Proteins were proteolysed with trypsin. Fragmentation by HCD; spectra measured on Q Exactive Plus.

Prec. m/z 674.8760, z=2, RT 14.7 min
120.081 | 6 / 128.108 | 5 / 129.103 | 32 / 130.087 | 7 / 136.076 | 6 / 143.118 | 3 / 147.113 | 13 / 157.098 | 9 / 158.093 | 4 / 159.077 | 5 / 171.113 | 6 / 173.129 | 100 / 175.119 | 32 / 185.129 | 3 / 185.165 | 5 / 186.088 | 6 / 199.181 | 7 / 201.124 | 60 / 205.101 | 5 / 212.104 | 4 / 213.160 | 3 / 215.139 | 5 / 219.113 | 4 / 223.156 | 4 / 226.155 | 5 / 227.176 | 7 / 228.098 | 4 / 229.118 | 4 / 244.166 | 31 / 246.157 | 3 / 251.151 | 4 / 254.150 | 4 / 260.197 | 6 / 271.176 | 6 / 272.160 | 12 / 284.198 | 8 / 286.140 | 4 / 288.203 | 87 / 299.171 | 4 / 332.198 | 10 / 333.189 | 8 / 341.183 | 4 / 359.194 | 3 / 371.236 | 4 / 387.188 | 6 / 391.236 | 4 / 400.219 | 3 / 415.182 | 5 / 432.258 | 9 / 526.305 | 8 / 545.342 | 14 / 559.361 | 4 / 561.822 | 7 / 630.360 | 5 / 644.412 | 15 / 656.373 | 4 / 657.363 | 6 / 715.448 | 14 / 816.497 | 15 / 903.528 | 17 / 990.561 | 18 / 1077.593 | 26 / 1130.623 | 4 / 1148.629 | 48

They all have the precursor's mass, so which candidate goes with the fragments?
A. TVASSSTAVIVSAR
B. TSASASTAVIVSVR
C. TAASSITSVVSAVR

A - TVASSSTAVIVSAR.

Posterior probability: 0.99
Peak annotations: 175.119 y1, 246.157 y2, 333.189 y3, 432.258 y4, 545.342 y5, 644.412 y6, 715.448 y7, 816.497 y8, 903.528 y9, 990.561 y10, 1077.593 y11, 1148.629 y12, 201.124 b2, 272.160 b3, 359.194 b4, 158.093 y1-17, 1130.623 y12-18, 254.150 b3-18, 341.183 b4-18, 173.129 a2, 244.166 a3, 143.118 internal-VA-28, 159.077 internal-AS, 171.113 internal-VA, 185.165 internal-VI-28, 213.160 internal-VI, 284.198 internal-AVI